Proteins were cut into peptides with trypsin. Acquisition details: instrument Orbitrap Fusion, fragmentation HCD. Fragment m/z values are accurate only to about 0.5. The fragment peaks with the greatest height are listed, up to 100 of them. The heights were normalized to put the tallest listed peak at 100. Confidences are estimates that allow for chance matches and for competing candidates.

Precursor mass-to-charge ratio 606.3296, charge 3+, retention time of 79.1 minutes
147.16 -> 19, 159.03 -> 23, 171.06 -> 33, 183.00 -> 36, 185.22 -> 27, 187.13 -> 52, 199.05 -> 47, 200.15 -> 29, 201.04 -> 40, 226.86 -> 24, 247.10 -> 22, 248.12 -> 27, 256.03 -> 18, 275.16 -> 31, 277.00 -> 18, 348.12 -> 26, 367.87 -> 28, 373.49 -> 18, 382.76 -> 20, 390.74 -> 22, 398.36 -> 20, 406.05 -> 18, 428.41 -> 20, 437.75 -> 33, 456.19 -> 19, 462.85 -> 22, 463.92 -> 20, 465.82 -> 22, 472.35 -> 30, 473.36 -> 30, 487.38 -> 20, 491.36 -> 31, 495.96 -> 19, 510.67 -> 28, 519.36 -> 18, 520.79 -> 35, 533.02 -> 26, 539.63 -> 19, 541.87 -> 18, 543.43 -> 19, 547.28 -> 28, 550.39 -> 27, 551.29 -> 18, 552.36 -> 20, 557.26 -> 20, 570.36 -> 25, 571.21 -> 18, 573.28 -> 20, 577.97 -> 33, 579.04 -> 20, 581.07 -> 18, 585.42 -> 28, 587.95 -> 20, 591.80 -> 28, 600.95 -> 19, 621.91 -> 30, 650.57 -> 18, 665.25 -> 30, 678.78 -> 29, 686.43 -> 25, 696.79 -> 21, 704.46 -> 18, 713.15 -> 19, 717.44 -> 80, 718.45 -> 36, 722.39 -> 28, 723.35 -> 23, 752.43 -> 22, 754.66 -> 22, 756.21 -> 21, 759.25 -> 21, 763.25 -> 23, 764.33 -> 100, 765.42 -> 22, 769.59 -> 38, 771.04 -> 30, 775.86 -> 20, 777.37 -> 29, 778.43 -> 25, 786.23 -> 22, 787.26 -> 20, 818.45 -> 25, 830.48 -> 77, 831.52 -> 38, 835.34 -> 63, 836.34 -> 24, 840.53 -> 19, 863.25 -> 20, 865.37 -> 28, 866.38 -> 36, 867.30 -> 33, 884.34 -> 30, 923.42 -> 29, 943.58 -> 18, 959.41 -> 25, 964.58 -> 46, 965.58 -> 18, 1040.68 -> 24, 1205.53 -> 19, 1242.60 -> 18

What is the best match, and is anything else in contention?
M(+15.99)EANLSDPLILITDKK (prob. 99%)

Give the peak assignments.
147.16 [y1] | 275.16 [y2] | 491.36 [y4] | 717.44 [y6] | 830.48 [y7] | 943.58 [y8] | 472.35 [y8²⁺] | 1040.68 [y9] | 520.79 [y9²⁺] | 1242.60 [y11] | 621.91 [y11²⁺] | 678.78 [y12²⁺] | 771.04 [y14²⁺] | 835.34 [y15²⁺] | 277.00 [b2] | 348.12 [b3] | 777.37 [b7] | 437.75 [b8²⁺] | 759.25 [b7-H2O] | 718.45 [y6+i] | 831.52 [y7+i]

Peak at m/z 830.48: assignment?
Identity of m/z 830.48: y7 - the last 7 residues (ILITDKK), charge 1+.

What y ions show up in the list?
y1, y2, y4, y6, y7, y8, y9, y11, y12, y14 and y15.

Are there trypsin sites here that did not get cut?
Yes, 1; the enzyme did not cut after K15.

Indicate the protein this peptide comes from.
Chaperonin GroEL (groEL, D6GT67), residues 209 to 224.